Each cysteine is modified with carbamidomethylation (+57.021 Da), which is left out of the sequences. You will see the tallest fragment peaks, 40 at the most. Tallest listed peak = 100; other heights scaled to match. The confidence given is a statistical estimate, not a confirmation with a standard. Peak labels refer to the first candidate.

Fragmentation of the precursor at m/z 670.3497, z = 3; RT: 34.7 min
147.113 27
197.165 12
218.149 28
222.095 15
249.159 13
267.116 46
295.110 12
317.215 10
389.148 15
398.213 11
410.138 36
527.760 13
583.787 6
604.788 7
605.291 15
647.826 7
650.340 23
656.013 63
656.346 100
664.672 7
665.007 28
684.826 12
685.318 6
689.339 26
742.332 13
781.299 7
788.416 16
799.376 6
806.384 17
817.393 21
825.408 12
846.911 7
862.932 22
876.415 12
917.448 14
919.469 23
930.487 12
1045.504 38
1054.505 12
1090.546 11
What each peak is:
147.113: y1 +K
218.149: y2 +A
317.215: y3 +V
788.416: y7
917.448: y8 +E
1054.505: y9 +H
527.760: y9^2+
684.826: y12^2+ +GEQ
742.332: y13^2+ +D
806.384: y14^2+ +K
862.932: y15^2+ +I
919.469: y16^2+ +I
846.911: b14^2+
664.672: precursor-17^3+
Leading candidate: [Carbamyl]-KIIKDGEQHEDLNEVAK, probability 0.99
Modified residues: carbamylation on the N-terminus
Elemental formula: C85H141N25O31
Calculated monoisotopic mass: 2008.0225 Da
Precursor mass error: +2.4 ppm
Matched intensity: 28%
Source protein: Apoptosis-inducing factor 1, mitochondrial (AIFM1, O95831)
Precursor neutral mass: 2008.027 Da

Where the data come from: Species: Homo sapiens. Sample conditions: strain: LoVo. Digested with trypsin. The fragmentation method was HCD.